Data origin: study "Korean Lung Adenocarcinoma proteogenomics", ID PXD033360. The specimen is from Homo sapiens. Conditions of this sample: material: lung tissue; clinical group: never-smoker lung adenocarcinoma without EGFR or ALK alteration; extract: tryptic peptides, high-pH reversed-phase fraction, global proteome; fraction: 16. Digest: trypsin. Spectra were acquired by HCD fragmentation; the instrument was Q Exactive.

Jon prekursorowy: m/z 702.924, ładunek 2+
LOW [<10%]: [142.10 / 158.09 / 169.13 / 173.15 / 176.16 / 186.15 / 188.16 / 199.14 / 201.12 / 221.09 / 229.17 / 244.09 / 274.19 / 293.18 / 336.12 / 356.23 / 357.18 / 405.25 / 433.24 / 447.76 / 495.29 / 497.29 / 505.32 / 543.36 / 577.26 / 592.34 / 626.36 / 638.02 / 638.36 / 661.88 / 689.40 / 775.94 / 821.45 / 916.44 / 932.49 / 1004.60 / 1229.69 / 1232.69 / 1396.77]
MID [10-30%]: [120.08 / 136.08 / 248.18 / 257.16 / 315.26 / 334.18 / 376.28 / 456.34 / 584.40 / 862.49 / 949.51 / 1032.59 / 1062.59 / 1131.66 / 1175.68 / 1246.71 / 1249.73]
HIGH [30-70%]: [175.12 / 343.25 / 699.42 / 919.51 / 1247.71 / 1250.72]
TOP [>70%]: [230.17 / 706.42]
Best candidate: [+229.1629]-LLQDYGLVVR
Certainty: very high, 99%
PTMs: a TMT 6/10/11-plex tag on the N-terminus | Chemical formula: C62[13C]4H110N15[15N]O17 | Theoretical neutral mass: 1403.8339 Da | Share of listed intensity explained: 70% | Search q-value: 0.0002 | Source protein: Exonuclease 3'-5' domain-containing protein 2 (EXD2, Q9NVH0) | Species: Homo sapiens | Neutral mass: 1403.833 Da
Assignments: 230.17 -> cleaved tag | 706.42 -> y6 | 699.42 -> b4 | 175.12 -> y1 | 919.51 -> b6 | 343.25 -> b1 | 1032.59 -> b7 | 136.08 -> Imm-Y | 315.26 -> a1 | 456.34 -> b2 | 1062.59 -> y9 | 949.51 -> y8 | 257.16 -> y2-NH3 | 1131.66 -> b8 | 584.40 -> b3 | 334.18 -> YGL internal | 862.49 -> b5 | 821.45 -> y7 | 1004.60 -> a7 | 158.09 -> y1-NH3 | 274.19 -> y2 | 357.18 -> LQD internal | 543.36 -> y5 | 356.23 -> y3-NH3 | 433.24 -> YGLV internal | 244.09 -> QD internal | 199.14 -> VV internal | 689.40 -> y6-NH3 | 336.12 -> DYG internal | 932.49 -> y8-NH3 | 221.09 -> YG internal